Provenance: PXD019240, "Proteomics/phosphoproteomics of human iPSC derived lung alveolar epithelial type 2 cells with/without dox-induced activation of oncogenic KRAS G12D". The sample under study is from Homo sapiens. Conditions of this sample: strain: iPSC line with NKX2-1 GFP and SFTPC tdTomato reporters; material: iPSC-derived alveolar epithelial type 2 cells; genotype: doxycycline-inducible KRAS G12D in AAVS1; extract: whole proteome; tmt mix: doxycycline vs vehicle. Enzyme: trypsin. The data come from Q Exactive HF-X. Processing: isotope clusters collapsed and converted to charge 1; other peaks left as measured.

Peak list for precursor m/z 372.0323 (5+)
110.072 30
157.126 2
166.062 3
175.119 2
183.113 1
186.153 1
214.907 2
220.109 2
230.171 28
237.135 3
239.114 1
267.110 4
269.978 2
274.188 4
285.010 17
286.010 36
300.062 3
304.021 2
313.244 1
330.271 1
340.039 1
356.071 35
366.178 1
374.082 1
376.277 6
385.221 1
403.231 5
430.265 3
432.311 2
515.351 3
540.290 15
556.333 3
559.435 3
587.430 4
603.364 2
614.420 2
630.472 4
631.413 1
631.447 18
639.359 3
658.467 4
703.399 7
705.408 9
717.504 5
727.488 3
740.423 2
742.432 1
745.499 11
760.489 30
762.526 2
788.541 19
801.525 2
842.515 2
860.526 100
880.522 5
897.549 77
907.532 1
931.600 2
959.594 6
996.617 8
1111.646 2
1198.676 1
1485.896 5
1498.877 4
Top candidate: (tmt)-K(tmt)ASDVHEVRK(tmt) [99%]
PTMs: a TMT 6/10/11-plex tag on the N-terminus, a TMT 6/10/11-plex tag on K1 and a TMT 6/10/11-plex tag on K10
Molecular formula: C73[13C]12H145N20[15N]3O22
Precursor error: +0.2 ppm
Share of listed intensity explained: 64%
Bonds covered: 8 of 9
From protein: Pyruvate kinase PKM (PKM, P14618)
Position in protein: 247-256
Taxon: Homo sapiens
Peak identities: 376.277 y1 | 631.447 y3 | 760.489 y4 | 897.549 y5 | 996.617 y6 | 1111.646 y7 | 1198.676 y8 | 587.430 b1 | 658.467 b2 | 745.499 b3 | 860.526 b4 | 959.594 b5 | 515.351 y2-NH3 | 614.420 y3-NH3 | 880.522 y5-NH3 | 727.488 b3-H2O | 842.515 b4-H2O | 559.435 a1 | 630.472 a2 | 717.504 a3 | 931.600 a5 | 237.135 int. VH | 239.114 int. HE-CO | 267.110 int. HE | 366.178 int. VHE | 385.221 int. EVR | 110.072 imm H | 230.171 tag ion